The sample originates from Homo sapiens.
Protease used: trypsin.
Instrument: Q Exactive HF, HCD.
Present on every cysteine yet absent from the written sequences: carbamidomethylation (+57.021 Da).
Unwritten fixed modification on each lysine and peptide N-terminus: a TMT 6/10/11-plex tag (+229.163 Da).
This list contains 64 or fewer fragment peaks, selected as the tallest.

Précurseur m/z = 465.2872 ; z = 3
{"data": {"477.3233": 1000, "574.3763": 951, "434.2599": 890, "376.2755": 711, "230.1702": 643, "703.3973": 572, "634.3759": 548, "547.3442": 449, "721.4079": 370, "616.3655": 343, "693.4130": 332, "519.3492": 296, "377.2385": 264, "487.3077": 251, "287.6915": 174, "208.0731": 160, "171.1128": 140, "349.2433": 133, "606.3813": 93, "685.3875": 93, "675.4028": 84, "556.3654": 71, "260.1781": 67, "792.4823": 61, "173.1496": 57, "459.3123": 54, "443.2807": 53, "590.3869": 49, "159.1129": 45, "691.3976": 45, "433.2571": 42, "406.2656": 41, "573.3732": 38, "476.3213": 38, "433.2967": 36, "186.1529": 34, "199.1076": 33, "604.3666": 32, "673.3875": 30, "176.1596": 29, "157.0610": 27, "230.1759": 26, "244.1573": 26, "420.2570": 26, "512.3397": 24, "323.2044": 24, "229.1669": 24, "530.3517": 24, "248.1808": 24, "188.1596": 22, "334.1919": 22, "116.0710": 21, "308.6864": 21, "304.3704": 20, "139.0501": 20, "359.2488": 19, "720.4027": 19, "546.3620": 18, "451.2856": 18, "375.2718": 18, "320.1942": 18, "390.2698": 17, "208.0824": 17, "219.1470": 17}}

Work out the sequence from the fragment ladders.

The neutral mass calculated from the precursor m/z 465.2872 and charge 3+ is 1392.840 Da.

y series read C-terminus first; origin at water plus a proton (19.018):
y1 376.2755: +357.2577 = K(+229.16)
y2 477.3233: +101.0478 = T
y3 574.3763: +97.0530 = P
How far from the last y ion to MH+? 819.47 = an unresolved gap

b-ion ladder, read starting at the N-terminus, from a single proton (1.007):
b1 377.2385: +376.2312 = F with the terminal +229.16
b2 434.2599: +57.0214 = G
b3 547.3442: +113.0843 = L/I
b4 634.3759: +87.0317 = S
b5 721.4079: +87.0320 = S

Given the precursor mass, the b ion at 721.4079 and the y ion at 574.3763 break bonds that are 99.07 apart: V

The spectrum is assigned to FGISSVPTK, calculated mass 1392.838 Da. The ladders do not distinguish L from I.

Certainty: very strong, 99%
Explained peaks: 171.1128 int GI | 199.1076 int PT | 230.1702 intact tag | 287.6915 y_3(2+) | 349.2433 a_1 | 359.2488 y_1-17 | 376.2755 y_1 | 377.2385 b_1 | 406.2656 a_2 | 434.2599 b_2 | 459.3123 y_2-18 | 477.3233 y_2 | 519.3492 a_3 | 547.3442 b_3 | 556.3654 y_3-18 | 574.3763 y_3 | 606.3813 a_4 | 616.3655 b_4-18 | 634.3759 b_4 | 693.4130 a_5 | 703.3973 b_5-18 | 721.4079 b_5